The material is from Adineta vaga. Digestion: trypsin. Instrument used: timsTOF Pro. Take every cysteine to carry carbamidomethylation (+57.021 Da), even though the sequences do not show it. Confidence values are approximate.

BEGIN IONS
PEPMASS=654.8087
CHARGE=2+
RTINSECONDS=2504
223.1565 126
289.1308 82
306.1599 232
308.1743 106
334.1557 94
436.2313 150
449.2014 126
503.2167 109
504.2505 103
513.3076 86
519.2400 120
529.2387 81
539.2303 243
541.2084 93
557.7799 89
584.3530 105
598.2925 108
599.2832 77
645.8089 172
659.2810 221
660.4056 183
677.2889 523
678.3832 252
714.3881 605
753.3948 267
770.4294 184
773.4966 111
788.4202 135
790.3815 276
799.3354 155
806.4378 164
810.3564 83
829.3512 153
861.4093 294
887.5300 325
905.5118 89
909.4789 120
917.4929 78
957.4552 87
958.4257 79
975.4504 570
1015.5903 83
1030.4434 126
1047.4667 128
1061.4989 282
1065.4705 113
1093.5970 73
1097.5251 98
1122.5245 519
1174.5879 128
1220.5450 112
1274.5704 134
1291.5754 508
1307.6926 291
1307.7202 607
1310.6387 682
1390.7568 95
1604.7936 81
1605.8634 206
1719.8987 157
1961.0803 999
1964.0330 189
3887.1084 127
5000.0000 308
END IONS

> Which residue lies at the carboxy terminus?
Lysine (K).

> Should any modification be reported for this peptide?
No modification to report.

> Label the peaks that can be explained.
677.29 y5; 790.38 y6 +I; 861.41 y7 +A; 975.45 y8 +N; 1122.52 y9 +F; 334.16 b2 +WF; 519.24 b4 +NA; 1047.47 b8; 659.28 y5-H2O; 957.46 y8-H2O; 958.43 y8-NH3; 1030.44 b8-NH3; 306.16 a2; 645.81 precursor-H2O 2+; 436.23 NAIH internal; 529.24 IHYD internal

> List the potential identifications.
{"WFNAIHYDDK": "very high"}

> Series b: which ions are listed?
b2, b4 and b8.

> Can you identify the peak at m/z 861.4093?
It is y7 at m/z 861.4093: the last 7 residues (AIHYDDK), charge 1+.

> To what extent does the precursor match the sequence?
We calculate m/z 654.8040, so the error is +7.1 ppm.

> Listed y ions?
y5, y6, y7, y8 and y9.